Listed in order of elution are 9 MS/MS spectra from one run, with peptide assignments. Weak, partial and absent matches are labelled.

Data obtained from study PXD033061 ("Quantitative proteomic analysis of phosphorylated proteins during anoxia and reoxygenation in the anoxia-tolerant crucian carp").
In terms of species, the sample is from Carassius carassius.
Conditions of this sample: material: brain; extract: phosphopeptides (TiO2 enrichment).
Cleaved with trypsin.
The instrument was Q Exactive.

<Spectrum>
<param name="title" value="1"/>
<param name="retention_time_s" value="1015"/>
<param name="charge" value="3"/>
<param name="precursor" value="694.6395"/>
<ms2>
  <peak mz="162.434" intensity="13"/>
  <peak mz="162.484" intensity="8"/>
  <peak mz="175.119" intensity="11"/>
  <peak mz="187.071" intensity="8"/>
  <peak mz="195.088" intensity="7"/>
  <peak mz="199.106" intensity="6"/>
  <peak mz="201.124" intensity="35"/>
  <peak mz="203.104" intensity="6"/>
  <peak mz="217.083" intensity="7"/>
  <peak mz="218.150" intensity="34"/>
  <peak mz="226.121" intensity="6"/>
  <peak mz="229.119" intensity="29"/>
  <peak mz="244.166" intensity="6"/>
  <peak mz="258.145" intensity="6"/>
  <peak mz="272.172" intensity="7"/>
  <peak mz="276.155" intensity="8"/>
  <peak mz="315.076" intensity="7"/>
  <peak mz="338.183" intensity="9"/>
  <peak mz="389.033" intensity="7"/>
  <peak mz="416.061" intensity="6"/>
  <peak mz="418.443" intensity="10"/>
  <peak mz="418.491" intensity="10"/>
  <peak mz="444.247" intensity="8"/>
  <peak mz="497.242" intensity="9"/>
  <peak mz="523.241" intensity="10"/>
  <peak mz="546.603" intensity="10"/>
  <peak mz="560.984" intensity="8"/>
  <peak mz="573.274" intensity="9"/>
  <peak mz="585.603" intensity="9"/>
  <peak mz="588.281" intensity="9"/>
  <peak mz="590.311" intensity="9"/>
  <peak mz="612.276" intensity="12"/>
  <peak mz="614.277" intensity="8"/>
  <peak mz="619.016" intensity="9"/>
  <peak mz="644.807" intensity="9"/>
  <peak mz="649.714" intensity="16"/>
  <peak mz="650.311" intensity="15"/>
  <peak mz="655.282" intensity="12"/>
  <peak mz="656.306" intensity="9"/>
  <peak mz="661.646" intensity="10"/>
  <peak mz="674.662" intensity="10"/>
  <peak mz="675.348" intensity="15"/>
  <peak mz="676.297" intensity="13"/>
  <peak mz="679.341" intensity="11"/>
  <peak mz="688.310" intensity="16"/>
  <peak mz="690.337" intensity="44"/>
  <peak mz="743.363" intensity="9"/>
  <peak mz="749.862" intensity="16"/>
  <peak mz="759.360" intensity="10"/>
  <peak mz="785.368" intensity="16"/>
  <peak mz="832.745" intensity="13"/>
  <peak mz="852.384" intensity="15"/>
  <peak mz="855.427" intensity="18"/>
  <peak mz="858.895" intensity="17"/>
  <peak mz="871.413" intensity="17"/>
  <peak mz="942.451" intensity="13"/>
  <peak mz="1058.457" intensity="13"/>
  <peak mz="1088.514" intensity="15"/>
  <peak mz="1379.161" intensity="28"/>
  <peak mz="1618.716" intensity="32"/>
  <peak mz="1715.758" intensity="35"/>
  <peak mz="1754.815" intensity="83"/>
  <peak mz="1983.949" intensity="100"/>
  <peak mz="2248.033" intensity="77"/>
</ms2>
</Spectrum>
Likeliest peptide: not identified

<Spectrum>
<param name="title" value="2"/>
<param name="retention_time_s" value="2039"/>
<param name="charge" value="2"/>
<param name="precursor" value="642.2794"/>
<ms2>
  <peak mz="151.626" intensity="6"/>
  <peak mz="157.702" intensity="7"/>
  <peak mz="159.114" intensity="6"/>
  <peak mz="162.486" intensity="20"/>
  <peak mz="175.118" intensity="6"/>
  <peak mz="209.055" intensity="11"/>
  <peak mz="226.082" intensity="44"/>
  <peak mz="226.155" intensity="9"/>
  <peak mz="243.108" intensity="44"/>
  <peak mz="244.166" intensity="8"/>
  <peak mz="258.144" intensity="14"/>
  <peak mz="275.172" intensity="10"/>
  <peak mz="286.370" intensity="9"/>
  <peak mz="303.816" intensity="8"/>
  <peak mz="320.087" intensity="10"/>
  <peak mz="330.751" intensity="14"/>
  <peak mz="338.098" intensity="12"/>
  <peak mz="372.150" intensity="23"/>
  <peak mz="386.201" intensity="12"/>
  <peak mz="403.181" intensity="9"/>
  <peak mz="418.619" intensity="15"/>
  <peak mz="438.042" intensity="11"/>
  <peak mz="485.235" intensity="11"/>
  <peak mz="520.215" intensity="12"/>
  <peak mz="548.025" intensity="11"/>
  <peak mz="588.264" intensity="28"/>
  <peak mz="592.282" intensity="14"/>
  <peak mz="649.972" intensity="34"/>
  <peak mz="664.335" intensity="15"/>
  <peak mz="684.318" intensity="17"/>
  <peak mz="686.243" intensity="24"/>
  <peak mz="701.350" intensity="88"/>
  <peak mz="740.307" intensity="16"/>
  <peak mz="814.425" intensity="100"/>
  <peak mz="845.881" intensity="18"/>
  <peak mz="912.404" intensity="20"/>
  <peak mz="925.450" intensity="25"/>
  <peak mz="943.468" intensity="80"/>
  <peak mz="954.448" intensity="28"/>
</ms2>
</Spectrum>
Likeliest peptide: NQELIS(ph)DEQK - 90%
Molecular formula: C49H83N14O24P
Theoretical neutral mass: 1282.5442 Da
Error: +0.0 ppm
Backbone bonds with an ion: 5 of 9
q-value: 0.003
Fragment annotation:
y7-H3PO4 814.425
y6-H3PO4 701.350
y8-H3PO4 943.468
b2 243.108
b2-NH3 226.082
y5-H3PO4 588.264
y5 686.243
b3 372.150
y7 912.404
y2-NH3 258.144
y3-H2O 386.201
b4 485.235
y2 275.172

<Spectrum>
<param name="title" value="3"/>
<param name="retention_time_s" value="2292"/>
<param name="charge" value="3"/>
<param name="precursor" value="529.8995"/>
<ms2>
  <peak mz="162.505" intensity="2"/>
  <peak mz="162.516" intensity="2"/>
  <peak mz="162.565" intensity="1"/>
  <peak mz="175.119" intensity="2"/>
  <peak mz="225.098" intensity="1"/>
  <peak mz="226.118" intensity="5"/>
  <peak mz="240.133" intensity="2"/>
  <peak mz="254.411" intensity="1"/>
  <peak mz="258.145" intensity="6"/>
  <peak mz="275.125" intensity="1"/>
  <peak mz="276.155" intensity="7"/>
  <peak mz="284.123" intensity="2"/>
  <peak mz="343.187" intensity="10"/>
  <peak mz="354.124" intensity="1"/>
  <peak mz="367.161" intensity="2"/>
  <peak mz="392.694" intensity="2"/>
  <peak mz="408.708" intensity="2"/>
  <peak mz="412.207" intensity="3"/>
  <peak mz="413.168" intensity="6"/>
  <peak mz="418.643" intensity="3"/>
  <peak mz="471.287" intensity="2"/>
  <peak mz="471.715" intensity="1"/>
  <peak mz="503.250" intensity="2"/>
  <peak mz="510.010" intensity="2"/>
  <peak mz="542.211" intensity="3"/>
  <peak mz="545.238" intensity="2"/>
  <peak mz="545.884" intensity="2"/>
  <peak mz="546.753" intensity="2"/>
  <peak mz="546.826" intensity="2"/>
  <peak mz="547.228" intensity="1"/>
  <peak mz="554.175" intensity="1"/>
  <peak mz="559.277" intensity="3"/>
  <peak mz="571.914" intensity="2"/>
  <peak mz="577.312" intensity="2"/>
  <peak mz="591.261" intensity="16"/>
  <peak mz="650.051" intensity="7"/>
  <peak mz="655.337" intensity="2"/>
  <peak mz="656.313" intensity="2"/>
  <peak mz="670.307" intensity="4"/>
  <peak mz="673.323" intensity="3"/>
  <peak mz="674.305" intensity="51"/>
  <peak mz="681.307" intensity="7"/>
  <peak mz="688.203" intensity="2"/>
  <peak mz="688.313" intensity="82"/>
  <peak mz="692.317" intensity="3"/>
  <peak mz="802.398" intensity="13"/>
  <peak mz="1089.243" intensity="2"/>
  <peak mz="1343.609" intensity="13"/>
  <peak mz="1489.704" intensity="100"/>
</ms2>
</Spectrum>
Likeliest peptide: RWS(ph)FDKPGEEEK - 99%
Molecular formula: C67H99N18O25P
Theoretical neutral mass: 1586.6766 Da
Error: +0.0 ppm
Backbone bonds with an ion: 5 of 11
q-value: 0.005
Fragment annotation:
y6 688.313
b5-H3PO4 674.305
y5 591.261
b6-H3PO4 802.398
b11-H3PO4 1343.609
b2 343.187
y2 276.155
y2-H2O 258.145
int. PGEE 413.168
y6-H2O 670.307
b4-H3PO4 559.277
int. PGEEE 542.211
b3-H3PO4 412.207
y7 2+ 408.708
int. PGE 284.123

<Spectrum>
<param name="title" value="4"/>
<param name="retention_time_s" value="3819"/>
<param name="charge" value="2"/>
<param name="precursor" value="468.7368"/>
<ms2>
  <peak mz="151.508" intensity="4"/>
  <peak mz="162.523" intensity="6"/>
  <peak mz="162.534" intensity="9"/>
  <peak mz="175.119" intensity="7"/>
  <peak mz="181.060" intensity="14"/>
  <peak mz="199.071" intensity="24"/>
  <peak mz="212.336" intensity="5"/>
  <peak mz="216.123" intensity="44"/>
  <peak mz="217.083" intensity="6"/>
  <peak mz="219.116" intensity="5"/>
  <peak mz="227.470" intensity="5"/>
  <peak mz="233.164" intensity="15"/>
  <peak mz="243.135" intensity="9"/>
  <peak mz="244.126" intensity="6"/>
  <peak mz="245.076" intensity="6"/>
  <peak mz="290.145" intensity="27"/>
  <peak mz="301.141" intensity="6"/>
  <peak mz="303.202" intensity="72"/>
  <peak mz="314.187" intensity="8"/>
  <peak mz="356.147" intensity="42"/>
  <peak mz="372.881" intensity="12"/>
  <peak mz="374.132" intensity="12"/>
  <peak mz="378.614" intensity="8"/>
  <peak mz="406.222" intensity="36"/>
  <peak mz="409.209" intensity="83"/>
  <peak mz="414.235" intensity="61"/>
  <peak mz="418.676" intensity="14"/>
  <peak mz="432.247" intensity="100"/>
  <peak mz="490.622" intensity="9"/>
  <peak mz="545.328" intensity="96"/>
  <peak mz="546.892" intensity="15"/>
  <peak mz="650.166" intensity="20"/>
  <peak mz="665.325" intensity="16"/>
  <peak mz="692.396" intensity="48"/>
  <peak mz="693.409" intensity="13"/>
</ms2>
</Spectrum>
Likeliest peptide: EDFLEGVK - 85%; or none of these - 15%
Molecular formula: C42H65N9O15
Theoretical neutral mass: 935.4600 Da
Error: -1.0 ppm
Backbone bonds with an ion: 4 of 7
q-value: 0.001
Fragment annotation:
y4 432.247
y5 545.328
y3 303.202
y4-H2O 414.235
y6 692.396
b3-H2O 374.132
int. LE 243.135
b2 245.076
a2 217.083

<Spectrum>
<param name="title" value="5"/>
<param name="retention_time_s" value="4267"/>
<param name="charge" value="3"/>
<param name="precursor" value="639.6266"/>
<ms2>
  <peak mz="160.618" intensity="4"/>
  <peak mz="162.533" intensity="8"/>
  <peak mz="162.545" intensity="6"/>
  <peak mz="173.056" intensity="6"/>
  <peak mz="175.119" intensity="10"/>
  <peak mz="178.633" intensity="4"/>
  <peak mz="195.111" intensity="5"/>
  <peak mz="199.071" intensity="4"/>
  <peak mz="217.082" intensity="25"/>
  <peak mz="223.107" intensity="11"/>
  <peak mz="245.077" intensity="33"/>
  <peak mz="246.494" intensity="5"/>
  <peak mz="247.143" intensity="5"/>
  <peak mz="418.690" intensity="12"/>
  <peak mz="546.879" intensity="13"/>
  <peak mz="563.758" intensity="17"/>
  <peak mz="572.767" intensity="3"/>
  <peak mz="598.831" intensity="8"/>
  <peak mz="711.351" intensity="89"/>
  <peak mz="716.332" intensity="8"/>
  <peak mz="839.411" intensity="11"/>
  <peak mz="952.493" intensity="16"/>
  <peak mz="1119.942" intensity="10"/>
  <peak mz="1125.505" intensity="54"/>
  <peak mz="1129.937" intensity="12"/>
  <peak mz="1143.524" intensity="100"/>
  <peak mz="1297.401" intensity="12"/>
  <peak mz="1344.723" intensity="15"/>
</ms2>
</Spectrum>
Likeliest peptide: DEEDELAYLQPHSQSR - 90%
Molecular formula: C80H121N23O32
Theoretical neutral mass: 1915.8548 Da
Error: +1.7 ppm
Backbone bonds with an ion: 5 of 15
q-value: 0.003
Fragment annotation:
y6 711.351
b2 245.077
a2 217.082
y8 952.493
y7 839.411
y1 175.119

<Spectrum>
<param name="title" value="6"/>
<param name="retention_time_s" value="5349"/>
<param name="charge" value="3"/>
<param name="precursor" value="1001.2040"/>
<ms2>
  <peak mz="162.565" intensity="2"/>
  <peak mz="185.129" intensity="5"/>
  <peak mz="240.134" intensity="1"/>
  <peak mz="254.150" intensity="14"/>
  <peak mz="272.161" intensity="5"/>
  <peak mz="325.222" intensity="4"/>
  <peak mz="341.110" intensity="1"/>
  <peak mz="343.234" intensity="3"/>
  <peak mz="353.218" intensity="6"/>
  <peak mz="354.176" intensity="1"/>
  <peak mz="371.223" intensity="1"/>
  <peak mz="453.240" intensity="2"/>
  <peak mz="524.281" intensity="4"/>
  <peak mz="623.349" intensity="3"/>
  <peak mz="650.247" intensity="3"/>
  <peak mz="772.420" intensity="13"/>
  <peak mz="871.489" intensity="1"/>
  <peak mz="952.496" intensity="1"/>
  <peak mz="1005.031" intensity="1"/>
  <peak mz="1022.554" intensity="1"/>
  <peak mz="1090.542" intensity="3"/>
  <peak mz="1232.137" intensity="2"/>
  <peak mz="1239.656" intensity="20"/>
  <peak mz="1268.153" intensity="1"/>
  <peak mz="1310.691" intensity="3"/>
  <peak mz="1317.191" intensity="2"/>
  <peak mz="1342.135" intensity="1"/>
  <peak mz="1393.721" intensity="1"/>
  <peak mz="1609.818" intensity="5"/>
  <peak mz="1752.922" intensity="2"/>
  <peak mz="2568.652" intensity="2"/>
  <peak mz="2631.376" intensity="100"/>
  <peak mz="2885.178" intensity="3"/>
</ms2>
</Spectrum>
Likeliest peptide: unidentified

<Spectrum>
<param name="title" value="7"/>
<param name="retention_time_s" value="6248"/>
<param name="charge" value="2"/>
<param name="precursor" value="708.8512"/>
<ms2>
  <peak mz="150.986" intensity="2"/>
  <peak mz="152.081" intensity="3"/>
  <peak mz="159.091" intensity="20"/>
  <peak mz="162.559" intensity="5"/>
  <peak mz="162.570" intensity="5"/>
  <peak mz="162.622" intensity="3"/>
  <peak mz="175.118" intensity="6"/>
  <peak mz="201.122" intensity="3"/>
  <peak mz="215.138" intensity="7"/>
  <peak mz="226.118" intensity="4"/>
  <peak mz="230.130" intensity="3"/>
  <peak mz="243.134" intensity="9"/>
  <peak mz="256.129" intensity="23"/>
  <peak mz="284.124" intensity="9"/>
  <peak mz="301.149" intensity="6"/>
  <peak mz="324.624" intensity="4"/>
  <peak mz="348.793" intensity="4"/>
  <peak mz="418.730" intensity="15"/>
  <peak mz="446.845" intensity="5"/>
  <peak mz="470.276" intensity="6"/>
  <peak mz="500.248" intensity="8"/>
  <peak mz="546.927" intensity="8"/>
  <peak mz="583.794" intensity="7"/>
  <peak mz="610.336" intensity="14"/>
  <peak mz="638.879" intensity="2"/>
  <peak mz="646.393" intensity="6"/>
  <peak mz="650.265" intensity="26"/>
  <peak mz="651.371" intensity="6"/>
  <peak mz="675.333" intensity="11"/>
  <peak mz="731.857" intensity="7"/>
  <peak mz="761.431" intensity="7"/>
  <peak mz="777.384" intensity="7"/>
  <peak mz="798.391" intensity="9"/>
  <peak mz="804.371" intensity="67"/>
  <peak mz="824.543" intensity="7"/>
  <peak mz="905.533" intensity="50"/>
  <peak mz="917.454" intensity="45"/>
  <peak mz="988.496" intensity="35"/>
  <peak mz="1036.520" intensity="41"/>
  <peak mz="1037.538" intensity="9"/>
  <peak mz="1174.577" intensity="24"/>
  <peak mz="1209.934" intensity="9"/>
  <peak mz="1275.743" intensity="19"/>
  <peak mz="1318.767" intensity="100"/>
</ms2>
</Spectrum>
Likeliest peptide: LEWAIEEEELR - 90%
Molecular formula: C63H97N15O22
Theoretical neutral mass: 1415.6933 Da
Error: -3.8 ppm
Backbone bonds with an ion: 6 of 10
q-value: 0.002
Fragment annotation:
y6 804.371
y7 917.454
y8 988.496
y9 1174.577
Imm-W 159.091
y5 675.333
b2 243.134
b4 500.248
a2 215.138
y1 175.118

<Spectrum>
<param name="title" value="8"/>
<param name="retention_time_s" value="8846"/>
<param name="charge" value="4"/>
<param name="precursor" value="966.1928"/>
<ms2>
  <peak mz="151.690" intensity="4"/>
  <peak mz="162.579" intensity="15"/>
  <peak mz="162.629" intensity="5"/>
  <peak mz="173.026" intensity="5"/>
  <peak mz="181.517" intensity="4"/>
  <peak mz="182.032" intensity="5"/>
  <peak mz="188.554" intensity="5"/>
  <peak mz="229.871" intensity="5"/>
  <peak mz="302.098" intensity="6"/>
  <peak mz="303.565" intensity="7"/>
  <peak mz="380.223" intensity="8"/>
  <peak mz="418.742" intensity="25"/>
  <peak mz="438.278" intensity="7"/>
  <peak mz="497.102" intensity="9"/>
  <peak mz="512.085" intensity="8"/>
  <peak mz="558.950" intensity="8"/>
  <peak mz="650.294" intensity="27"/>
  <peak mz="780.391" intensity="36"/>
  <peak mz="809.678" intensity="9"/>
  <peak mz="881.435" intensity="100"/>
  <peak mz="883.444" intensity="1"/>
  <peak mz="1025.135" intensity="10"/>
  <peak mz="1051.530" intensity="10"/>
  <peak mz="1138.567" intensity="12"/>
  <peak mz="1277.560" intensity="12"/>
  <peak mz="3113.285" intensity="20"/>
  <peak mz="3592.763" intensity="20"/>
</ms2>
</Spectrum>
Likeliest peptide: unassigned

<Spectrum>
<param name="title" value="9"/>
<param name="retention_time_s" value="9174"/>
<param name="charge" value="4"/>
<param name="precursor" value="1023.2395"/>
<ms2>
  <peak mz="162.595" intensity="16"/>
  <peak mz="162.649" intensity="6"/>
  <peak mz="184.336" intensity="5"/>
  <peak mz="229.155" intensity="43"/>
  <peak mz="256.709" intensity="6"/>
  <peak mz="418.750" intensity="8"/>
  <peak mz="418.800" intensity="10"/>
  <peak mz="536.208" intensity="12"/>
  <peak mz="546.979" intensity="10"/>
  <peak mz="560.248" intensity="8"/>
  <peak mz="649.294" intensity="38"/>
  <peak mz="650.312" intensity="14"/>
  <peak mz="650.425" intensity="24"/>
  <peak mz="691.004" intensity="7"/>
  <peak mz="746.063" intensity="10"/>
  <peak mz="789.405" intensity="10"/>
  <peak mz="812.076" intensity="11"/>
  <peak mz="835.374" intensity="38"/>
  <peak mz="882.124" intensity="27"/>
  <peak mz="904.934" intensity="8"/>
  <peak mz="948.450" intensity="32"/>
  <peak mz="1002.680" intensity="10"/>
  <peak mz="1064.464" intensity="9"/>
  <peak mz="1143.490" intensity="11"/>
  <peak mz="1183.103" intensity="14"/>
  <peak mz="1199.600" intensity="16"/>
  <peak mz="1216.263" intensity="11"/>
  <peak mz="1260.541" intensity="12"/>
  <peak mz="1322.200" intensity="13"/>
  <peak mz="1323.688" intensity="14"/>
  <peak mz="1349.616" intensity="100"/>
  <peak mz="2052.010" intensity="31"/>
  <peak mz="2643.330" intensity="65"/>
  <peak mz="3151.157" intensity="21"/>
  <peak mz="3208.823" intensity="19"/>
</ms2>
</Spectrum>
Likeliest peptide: none found